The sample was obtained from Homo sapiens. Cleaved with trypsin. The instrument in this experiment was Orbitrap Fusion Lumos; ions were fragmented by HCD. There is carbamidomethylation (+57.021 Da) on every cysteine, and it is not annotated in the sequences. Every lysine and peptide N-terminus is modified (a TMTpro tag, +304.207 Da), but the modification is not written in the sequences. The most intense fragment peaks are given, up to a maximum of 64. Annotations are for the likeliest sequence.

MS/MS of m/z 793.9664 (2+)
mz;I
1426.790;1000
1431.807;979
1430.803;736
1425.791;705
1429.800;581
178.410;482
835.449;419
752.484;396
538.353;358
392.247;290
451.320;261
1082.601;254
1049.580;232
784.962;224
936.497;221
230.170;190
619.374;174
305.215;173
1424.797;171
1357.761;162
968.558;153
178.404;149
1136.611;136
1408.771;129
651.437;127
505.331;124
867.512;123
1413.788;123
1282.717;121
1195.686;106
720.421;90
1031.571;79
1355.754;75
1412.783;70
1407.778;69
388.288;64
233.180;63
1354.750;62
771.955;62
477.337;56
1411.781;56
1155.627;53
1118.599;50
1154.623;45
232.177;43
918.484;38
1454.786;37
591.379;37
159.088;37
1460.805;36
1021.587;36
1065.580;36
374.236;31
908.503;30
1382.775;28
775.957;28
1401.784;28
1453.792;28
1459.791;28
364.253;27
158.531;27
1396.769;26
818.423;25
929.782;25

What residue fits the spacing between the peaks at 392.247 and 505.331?
Taking the difference yields 113.084, in agreement with leucine or isoleucine (L/I), residue mass 113.084.

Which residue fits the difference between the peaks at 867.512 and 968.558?
Observed 101.046, residue mass 101.048, matched to threonine (T).

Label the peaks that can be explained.
451.320 [y1] | 538.353 [y2] | 651.437 [y3] | 752.484 [y4] | 867.512 [y5] | 968.558 [y6] | 1082.601 [y7] | 1195.686 [y8] | 392.247 [b1] | 505.331 [b2] | 619.374 [b3] | 720.421 [b4] | 835.449 [b5] | 936.497 [b6] | 1049.580 [b7] | 1136.611 [b8] | 1065.580 [y7-NH3] | 818.423 [b5-NH3] | 918.484 [b6-H2O] | 1031.571 [b7-H2O] | 1118.599 [b8-H2O] | 364.253 [a1] | 477.337 [a2] | 591.379 [a3] | 908.503 [a6] | 1021.587 [a7] | 784.962 [p-H2O++] | 305.215 [intact tag]

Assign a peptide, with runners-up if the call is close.
SINTDTLSK, 99%